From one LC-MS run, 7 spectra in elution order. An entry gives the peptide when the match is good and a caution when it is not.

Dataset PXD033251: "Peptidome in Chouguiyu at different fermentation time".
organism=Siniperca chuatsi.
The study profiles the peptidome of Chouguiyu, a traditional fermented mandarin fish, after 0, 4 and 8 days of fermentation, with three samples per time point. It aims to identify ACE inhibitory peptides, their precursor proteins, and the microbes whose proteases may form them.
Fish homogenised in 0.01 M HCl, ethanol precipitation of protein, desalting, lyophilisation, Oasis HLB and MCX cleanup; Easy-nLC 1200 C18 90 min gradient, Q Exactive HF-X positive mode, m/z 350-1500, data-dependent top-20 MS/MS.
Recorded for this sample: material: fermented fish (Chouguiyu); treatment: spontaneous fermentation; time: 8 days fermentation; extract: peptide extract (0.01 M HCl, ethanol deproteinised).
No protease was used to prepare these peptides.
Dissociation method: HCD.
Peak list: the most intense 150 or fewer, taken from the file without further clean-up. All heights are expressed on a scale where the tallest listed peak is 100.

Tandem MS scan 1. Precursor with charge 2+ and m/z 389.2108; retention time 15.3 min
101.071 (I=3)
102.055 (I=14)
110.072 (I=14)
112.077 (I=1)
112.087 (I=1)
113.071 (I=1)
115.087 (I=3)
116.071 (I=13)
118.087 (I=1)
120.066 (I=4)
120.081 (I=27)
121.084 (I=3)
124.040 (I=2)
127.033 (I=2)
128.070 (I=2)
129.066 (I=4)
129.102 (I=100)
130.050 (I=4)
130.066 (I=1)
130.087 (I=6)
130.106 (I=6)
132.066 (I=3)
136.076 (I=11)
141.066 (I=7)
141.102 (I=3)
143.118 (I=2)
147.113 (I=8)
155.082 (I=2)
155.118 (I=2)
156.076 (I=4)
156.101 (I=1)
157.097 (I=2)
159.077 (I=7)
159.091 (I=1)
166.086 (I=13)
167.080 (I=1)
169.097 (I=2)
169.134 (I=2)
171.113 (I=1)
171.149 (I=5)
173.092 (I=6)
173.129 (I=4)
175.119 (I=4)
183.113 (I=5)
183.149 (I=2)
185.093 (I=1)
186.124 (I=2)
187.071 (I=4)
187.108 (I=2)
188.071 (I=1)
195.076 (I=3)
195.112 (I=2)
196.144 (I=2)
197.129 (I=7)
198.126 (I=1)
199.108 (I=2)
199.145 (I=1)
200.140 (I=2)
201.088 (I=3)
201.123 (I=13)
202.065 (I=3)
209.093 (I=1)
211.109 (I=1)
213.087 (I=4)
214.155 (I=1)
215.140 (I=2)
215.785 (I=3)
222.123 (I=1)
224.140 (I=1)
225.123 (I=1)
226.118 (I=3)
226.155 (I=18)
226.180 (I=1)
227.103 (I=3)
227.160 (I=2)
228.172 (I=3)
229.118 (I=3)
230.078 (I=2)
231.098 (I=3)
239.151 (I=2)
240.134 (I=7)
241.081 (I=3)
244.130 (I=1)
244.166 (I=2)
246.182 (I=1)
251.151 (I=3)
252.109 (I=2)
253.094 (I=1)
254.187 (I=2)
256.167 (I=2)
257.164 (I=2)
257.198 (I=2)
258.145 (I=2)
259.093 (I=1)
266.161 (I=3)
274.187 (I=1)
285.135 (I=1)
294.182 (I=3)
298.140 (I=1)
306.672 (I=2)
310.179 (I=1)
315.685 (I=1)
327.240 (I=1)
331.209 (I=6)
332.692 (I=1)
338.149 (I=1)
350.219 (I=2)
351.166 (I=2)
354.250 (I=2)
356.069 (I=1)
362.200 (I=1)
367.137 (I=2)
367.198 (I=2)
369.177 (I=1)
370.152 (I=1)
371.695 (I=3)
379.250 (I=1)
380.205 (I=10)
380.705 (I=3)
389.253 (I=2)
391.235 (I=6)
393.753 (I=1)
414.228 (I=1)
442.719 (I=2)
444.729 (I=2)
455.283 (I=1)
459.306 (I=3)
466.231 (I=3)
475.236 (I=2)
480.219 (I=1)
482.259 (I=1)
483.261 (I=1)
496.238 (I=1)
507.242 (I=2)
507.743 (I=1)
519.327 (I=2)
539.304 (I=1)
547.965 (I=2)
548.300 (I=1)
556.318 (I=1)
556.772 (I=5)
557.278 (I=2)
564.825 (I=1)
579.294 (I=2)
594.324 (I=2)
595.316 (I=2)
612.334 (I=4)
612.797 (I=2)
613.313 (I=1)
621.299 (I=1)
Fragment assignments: no ion series assigned
Match: unidentified
Measured neutral mass: 776.407 Da

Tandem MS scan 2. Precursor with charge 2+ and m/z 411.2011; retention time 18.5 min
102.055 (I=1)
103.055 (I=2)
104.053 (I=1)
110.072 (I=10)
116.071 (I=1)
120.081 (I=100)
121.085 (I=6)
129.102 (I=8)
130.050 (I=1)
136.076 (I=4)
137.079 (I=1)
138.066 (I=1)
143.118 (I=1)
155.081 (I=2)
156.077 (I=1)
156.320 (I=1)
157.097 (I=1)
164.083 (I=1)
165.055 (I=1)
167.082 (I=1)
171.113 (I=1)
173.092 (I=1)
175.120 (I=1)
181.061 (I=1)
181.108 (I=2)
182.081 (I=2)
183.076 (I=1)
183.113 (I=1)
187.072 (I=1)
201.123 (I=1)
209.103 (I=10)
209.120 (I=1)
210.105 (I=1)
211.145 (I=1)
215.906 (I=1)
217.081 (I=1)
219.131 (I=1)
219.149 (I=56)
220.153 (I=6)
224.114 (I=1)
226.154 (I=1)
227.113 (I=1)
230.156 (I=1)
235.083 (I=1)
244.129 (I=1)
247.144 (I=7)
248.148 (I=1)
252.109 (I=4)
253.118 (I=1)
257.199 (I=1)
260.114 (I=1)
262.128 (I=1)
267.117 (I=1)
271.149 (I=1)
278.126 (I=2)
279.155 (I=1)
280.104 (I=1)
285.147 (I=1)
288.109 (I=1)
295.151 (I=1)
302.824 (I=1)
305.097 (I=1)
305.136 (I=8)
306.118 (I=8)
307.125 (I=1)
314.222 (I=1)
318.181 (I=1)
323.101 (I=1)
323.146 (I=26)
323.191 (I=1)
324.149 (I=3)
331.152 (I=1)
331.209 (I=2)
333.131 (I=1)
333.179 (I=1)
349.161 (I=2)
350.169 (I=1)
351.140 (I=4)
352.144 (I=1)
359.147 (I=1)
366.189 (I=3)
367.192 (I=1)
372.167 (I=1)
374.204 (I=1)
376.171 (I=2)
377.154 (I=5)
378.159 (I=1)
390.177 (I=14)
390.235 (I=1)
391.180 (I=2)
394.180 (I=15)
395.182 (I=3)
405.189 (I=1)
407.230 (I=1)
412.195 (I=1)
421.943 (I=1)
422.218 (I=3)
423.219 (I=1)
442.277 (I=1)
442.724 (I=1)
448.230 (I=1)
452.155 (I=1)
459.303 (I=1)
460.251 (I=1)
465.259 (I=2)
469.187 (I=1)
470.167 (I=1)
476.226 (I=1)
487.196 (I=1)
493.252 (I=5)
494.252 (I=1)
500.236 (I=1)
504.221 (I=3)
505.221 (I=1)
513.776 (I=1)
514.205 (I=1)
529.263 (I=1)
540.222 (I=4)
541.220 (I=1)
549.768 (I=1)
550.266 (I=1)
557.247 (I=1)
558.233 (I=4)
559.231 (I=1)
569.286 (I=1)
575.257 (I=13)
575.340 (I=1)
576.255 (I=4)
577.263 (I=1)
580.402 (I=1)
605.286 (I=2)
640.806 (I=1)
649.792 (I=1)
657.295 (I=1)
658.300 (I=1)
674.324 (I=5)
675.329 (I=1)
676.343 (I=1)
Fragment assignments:
- 120.08: immonium F
- 121.09: immonium F isotope
- 143.12: internal-VA-CO
- 171.11: internal-VA
- 219.15: a2
- 220.15: a2 isotope
- 247.14: b2
- 248.15: b2 isotope
- 318.18: b3
- 372.17: internal-AWGG
- 504.22: y6
- 505.22: y6 isotope
- 575.26: y7
- 576.26: y7 isotope
- 577.26: y7 2nd isotope
- 674.32: y8
- 675.33: y8 isotope
Match: FVAWGGGAG, about even, 50%; other, about even, 50%
Measured neutral mass: 820.388 Da

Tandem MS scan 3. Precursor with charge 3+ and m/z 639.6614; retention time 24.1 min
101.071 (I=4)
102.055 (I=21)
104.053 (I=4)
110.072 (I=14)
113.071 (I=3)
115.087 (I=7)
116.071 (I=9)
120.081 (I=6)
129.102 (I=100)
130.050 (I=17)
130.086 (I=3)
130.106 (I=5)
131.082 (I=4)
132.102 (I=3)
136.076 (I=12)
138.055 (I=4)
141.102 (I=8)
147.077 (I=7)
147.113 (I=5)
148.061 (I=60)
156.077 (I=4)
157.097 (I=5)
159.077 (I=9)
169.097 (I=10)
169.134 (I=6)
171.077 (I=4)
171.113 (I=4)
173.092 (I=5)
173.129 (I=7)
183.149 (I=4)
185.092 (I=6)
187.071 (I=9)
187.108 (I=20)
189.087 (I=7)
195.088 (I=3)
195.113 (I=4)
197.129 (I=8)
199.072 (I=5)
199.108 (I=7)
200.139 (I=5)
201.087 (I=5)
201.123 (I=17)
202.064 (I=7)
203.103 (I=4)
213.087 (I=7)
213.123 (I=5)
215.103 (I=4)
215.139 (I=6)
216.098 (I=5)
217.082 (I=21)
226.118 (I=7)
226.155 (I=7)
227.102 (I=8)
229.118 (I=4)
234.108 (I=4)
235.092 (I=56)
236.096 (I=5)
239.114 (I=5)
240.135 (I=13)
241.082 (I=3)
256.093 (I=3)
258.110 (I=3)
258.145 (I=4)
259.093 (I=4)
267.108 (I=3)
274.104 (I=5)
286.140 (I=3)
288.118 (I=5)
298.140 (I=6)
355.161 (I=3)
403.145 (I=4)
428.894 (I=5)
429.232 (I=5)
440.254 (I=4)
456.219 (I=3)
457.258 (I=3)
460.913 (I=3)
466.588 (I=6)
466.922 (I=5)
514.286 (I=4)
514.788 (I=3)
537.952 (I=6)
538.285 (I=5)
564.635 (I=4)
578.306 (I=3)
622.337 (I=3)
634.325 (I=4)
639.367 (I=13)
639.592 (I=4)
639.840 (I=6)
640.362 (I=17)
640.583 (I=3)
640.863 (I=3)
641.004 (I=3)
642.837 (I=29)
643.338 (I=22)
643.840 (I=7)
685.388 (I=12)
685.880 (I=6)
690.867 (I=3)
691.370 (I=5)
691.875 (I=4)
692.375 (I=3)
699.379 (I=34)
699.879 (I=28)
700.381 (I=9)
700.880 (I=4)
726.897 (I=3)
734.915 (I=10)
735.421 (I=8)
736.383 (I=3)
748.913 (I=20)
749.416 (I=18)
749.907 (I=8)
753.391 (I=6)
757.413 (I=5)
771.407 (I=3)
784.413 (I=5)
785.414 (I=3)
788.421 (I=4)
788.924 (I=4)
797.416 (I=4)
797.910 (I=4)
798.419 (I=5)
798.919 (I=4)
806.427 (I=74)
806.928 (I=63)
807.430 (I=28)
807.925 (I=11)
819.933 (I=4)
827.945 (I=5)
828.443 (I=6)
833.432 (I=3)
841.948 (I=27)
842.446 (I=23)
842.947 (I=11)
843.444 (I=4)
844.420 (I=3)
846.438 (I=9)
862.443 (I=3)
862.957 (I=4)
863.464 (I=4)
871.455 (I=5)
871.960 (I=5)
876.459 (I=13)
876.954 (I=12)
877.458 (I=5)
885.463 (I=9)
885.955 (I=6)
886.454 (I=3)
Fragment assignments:
- 101.07: immonium Q
- 102.06: immonium E
- 130.05: y1-H2O
- 131.08: internal-AS-CO
- 148.06: y1
- 159.08: internal-AS
- 171.11: internal-VA
- 173.09: internal-AE-CO
- 187.07: internal-DA
- 187.11: internal-VD-CO
- 201.09: internal-AE
- 203.10: a2
- 213.09: b2-H2O
- 215.10: internal-VD
- 217.08: y2-H2O
- 235.09: y2
- 236.10: y2 isotope
- 256.09: internal-DAS-H2O
- 258.11: internal-EQ
- 274.10: internal-DAS
- 286.14: internal-VDA
- 288.12: y3-H2O
- 403.15: y4-H2O
- 514.29: b9++
- 514.79: b9++ isotope
- 634.33: b11-NH3++
- 642.84: b11++
- 643.34: b11++ isotope
- 643.84: b11++ 2nd isotope
- 690.87: b12-NH3++
- 691.37: b12-NH3++ isotope
- 691.88: b12-NH3++ 2nd isotope
- 692.38: b12-NH3++ 3rd isotope
- 699.38: b12++
- 699.88: b12++ isotope
- 700.38: b12++ 2nd isotope
- 700.88: b12++ 3rd isotope
- 748.91: b13++
- 749.42: b13++ isotope
- 797.42: b14-H2O++
- 797.91: b14-NH3++
- 798.42: b14-NH3++ isotope
- 798.92: b14-NH3++ 2nd isotope
- 806.43: b14++
- 806.93: b14++ isotope
- 807.43: b14++ 2nd isotope
- 807.93: b14++ 3rd isotope
- 833.43: b15-NH3++
- 841.95: b15++
- 842.45: b15++ isotope
- 842.95: b15++ 2nd isotope
- 843.44: b15++ 3rd isotope
- 876.46: b16-H2O++
- 876.95: b16-H2O++ isotope
- 877.46: b16-H2O++ 2nd isotope
- 885.46: b16++
Match: TERGRKVAEQELVDASE, almost certain, 99%
Mods: none
Elemental formula: C78H133N25O31
Cleavages seen: 7 of 16
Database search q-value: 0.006
Measured neutral mass: 1915.962 Da

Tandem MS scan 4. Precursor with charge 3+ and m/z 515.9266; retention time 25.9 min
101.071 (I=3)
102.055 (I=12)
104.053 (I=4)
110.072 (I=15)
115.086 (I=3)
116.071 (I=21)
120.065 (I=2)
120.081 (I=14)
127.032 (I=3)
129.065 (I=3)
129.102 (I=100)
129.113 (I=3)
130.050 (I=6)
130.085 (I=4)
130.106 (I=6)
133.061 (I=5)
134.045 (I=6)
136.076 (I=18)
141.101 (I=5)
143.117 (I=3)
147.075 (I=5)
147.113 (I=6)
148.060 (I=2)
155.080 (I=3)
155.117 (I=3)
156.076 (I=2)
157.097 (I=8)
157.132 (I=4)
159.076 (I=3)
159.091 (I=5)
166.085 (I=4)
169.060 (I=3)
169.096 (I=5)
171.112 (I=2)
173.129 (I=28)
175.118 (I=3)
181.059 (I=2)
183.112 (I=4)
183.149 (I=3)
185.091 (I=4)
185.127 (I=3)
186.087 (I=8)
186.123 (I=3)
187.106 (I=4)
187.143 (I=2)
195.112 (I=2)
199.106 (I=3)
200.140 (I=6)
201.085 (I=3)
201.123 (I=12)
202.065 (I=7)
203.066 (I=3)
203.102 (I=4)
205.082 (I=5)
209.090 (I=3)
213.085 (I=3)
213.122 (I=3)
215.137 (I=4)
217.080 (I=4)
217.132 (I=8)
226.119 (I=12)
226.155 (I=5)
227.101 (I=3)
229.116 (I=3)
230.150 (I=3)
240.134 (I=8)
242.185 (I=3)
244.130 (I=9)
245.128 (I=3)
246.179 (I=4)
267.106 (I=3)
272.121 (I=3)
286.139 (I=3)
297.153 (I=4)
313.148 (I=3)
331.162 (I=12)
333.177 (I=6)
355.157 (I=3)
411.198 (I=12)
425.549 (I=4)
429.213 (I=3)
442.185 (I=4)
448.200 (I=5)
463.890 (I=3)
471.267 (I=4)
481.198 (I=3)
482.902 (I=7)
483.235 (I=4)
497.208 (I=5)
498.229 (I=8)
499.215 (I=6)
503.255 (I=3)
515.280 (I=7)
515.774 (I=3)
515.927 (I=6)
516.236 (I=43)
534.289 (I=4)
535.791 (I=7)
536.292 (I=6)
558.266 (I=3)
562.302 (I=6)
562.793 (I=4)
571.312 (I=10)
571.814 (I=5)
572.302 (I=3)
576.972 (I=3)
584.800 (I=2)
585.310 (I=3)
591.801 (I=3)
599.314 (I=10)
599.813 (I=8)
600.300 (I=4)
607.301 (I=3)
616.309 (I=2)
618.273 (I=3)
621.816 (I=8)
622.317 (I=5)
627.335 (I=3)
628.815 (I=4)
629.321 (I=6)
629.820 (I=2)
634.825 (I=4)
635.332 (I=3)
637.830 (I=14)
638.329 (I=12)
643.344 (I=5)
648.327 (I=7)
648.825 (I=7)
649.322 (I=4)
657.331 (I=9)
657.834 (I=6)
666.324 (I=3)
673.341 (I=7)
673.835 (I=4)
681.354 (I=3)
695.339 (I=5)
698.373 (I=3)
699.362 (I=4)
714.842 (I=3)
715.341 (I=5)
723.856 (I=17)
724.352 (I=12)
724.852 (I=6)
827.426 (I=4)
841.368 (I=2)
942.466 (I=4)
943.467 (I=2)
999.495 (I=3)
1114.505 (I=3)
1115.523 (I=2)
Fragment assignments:
- 102.06: immonium E
- 129.10: a2
- 129.11: immonium R
- 134.05: y1
- 157.10: b2
- 159.09: immonium W
- 205.08: y2
- 244.13: a3
- 272.12: b3
- 333.18: y3
- 448.20: y4
- 482.90: y12+++
- 483.24: y12+++ isotope
- 515.93: precursor+++
- 535.79: y9-H2O++
- 536.29: y9-H2O++ isotope
- 607.30: b10++
- 628.82: y10-H2O++
- 629.32: y10-NH3++
- 629.82: y10-NH3++ isotope
- 637.83: y10++
- 638.33: y10++ isotope
- 695.34: y11++
- 714.84: y12-H2O++
- 715.34: y12-NH3++
- 723.86: y12++
- 724.35: y12++ isotope
- 724.85: y12++ 2nd isotope
Match: VGDWRKNIEDKAD, highly likely, 95%
Mods: none
Elemental formula: C66H104N20O23
Cleavages seen: 7 of 12
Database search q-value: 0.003
Source protein: Troponin I (B9VJM2)
Position in protein: 151-163
Measured neutral mass: 1544.758 Da

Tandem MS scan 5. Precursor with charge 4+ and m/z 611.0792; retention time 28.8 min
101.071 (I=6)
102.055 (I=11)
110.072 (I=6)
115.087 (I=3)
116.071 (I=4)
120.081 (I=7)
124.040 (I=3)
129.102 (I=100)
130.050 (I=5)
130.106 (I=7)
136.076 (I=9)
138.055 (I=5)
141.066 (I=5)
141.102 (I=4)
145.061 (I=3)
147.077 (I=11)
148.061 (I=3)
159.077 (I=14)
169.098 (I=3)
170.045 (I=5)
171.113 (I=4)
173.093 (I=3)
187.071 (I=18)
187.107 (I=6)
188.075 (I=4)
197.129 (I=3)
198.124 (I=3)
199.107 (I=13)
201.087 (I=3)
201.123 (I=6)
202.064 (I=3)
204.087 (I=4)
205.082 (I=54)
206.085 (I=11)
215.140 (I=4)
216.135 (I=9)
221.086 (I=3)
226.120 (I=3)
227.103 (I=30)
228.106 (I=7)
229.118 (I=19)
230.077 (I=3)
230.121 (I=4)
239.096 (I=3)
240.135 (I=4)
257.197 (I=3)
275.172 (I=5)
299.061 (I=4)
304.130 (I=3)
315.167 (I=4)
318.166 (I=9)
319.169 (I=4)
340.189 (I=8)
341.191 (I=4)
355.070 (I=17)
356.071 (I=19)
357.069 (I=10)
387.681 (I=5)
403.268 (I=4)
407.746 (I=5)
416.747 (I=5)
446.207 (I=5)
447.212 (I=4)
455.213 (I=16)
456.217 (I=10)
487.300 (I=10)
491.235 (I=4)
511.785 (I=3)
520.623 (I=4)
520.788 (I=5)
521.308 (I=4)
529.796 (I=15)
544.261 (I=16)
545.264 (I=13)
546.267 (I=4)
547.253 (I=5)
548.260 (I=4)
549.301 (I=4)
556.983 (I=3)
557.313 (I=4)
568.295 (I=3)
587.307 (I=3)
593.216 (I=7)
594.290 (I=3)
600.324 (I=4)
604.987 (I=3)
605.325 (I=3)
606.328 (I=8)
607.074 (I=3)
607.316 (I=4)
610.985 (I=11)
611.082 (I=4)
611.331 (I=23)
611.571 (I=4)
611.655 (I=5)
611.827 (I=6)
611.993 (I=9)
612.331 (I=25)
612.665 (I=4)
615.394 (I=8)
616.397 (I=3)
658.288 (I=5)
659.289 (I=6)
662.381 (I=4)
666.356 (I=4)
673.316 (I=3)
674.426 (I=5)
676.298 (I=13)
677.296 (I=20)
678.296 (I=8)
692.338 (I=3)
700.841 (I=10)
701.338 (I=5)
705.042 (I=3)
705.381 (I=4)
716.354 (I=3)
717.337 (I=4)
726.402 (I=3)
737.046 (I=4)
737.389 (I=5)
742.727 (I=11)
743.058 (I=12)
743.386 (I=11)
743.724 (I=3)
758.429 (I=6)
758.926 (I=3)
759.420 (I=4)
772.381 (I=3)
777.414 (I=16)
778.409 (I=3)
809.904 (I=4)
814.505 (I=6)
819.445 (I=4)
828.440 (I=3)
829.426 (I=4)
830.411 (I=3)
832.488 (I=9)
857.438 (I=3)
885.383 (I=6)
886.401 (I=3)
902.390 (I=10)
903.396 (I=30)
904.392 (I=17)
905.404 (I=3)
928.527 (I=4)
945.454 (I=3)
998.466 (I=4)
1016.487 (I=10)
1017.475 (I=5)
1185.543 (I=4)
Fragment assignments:
- 101.07: immonium Q
- 102.06: immonium E
- 130.05: y1-NH3
- 147.08: y1
- 198.12: b2-H2O
- 199.11: b2-NH3
- 216.14: b2
- 387.68: b7++
- 407.75: y7++
- 487.30: y4
- 521.31: y9++
- 615.39: y5
- 616.40: y5 isotope
- 666.36: y17+++
- 692.34: b12-NH3++
- 700.84: b12++
- 701.34: b12++ isotope
- 742.73: y19+++
- 743.06: y19+++ isotope
- 743.39: y19+++ 2nd isotope
- 743.72: y19+++ 3rd isotope
- 814.51: y7
- 928.53: y8
Match: SKNDETVRQLNDINAQKARLQ, highly likely, 90%
Mods: none
Elemental formula: C100H173N35O36
Cleavages seen: 9 of 20
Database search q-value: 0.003
Measured neutral mass: 2440.288 Da

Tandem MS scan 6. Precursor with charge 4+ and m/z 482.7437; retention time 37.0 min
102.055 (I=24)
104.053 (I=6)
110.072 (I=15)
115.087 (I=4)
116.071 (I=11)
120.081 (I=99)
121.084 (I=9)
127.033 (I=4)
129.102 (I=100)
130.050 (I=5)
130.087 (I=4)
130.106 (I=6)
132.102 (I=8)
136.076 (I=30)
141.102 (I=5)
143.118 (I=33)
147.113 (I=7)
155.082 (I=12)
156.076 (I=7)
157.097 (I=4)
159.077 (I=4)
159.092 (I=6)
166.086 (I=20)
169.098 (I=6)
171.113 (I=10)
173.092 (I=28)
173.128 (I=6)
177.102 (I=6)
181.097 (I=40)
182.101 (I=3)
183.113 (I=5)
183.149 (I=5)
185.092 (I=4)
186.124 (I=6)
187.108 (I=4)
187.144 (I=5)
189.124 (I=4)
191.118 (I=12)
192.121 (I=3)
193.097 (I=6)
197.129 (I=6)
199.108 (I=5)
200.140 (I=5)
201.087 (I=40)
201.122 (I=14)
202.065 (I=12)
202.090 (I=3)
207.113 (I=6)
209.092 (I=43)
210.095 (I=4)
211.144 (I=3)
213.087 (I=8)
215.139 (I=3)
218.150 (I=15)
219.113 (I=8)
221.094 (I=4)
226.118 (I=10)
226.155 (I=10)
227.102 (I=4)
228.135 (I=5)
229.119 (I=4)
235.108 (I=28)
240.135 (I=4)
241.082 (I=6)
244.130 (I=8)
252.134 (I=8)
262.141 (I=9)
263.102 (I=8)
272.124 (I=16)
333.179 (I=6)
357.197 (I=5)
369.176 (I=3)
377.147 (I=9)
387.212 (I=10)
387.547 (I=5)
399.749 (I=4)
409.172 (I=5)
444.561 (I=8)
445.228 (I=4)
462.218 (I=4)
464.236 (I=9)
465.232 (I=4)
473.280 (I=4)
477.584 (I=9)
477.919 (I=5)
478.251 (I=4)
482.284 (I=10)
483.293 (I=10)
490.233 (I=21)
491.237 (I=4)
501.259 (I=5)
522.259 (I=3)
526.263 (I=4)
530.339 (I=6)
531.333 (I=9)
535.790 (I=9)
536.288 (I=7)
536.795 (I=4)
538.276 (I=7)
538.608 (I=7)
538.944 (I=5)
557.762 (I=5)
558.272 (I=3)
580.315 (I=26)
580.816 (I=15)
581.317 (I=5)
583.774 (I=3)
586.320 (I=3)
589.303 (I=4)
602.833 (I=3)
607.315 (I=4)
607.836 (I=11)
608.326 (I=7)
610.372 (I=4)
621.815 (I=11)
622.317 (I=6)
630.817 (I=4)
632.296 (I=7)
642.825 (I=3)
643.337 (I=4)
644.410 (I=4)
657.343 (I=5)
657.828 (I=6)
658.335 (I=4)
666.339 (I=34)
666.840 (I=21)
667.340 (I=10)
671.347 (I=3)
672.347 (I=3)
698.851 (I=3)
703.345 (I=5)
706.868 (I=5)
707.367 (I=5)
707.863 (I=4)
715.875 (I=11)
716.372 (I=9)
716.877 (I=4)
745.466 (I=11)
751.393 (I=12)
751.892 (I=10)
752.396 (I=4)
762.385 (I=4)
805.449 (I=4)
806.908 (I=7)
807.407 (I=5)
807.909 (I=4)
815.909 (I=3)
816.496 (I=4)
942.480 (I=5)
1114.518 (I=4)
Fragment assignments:
- 102.06: a1
- 159.09: immonium W
- 199.11: a2
- 200.14: y2-H2O
- 201.12: y2-NH3
- 209.09: b2-H2O
- 210.10: b2-H2O isotope
- 218.15: y2
- 227.10: b2
- 228.14: internal-AVG
- 272.12: internal-AEA
- 333.18: y3
- 369.18: internal-PAEA
- 387.21: y9+++
- 387.55: y9+++ isotope
- 409.17: b4-H2O
- 444.56: y11+++
- 462.22: y4
- 477.58: y12+++
- 477.92: y12+++ isotope
- 478.25: y12+++ 2nd isotope
- 501.26: y13+++
- 558.27: y5-NH3
- 580.32: y9++
- 580.82: y9++ isotope
- 581.32: y9++ 2nd isotope
- 657.83: y11-NH3++
- 658.34: y11-NH3++ isotope
- 666.34: y11++
- 666.84: y11++ isotope
- 667.34: y11++ 2nd isotope
- 706.87: y12-H2O++
- 707.37: y12-H2O++ isotope
- 707.86: y12-H2O++ 2nd isotope
- 715.88: y12++
- 716.37: y12++ isotope
- 716.88: y12++ 2nd isotope
- 751.39: y13++
- 751.89: y13++ isotope
- 752.40: y13++ 2nd isotope
- 806.91: y14-H2O++
- 807.41: y14-H2O++ isotope
- 807.91: y14-H2O++ 2nd isotope
- 815.91: y14++
Match: EPAEAVGDWRKNIEDKA, highly likely, 90%
Mods: none
Elemental formula: C83H130N24O29
Cleavages seen: 9 of 16
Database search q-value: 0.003
Source protein: Troponin I (B9VJM2)
Position in protein: 146-162
Measured neutral mass: 1926.946 Da

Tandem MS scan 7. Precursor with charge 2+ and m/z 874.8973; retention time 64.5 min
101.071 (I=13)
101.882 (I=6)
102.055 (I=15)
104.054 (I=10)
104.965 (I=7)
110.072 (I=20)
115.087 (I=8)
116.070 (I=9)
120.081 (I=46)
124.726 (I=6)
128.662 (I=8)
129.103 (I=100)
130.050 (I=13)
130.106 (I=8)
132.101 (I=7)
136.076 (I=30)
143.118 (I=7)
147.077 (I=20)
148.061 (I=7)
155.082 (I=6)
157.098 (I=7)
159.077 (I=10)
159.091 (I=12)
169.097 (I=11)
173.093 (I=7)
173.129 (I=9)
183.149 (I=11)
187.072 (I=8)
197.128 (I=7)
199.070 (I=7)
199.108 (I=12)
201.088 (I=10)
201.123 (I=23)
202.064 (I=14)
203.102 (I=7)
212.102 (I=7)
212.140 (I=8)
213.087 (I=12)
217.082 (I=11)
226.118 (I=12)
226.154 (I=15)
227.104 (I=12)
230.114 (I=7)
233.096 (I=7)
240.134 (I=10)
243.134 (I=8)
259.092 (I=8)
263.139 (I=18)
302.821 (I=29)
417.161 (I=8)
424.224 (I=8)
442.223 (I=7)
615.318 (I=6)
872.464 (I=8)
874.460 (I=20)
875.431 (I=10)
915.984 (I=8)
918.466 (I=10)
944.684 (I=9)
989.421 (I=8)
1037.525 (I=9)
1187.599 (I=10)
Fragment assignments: no ion series assigned
Match: not identified
Measured neutral mass: 1747.780 Da